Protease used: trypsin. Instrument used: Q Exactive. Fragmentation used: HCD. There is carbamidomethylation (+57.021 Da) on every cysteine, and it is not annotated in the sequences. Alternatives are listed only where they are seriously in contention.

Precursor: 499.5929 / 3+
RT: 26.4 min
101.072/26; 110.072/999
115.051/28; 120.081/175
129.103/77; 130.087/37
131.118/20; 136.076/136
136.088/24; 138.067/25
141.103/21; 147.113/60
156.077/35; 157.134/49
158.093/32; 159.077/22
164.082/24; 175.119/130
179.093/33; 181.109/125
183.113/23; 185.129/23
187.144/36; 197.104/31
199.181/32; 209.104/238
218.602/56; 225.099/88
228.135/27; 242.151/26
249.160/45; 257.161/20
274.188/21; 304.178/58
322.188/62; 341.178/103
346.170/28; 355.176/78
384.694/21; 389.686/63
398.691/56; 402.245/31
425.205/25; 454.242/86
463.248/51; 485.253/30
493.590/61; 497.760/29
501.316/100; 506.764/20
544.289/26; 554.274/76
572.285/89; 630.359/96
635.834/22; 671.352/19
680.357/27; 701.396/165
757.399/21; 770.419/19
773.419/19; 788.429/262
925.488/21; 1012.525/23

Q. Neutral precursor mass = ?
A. Computed: 1495.757 Da. Method: (m/z − 1.00728) × 3.

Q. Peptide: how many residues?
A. A total of 13 residues.

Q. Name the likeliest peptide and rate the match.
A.
- HALYSHSAEVQVR (0.99)

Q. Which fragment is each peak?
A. y1 175.12, y2 274.19, y3 402.25, y4 501.32, y5 630.36, y6 701.40, y7 788.43, y8 925.49, y8^2 463.25, y9 1012.53, y9^2 506.76, y12^2 680.36, b2 209.10, b3 322.19, b4 485.25, b5 572.29, b6^2 355.18, b7^2 398.69, y1-17 158.09, y2-17 257.16, y7-18 770.42, y8-18^2 454.24, y9-18^2 497.76, y11-18^2 635.83, y12-18^2 671.35, b3-18 304.18, b5-18 554.27, b6-18^2 346.17, b7-18^2 389.69, b8-18^2 425.21, a2 181.11, a5 544.29, precursor-18^3 493.59, AL-28 internal 157.13, SA internal 159.08, AL internal 185.13, SH-28 internal 197.10, SH internal 225.10, VQ internal 228.14, Q immonium 101.07, H immonium 110.07, Y immonium 136.08

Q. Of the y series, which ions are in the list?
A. y1, y2, y3, y4, y5, y6, y7, y8, y9 and y12.

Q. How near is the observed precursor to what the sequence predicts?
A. The calculated m/z is 499.5917, so the error is +2.5 ppm.

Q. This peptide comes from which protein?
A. Ubiquitin carboxyl-terminal hydrolase 34 (USP34, Q70CQ2), residues 975 to 987.

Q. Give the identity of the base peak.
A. m/z 110.072 is labelled H immonium, which refers to the immonium ion of histidine.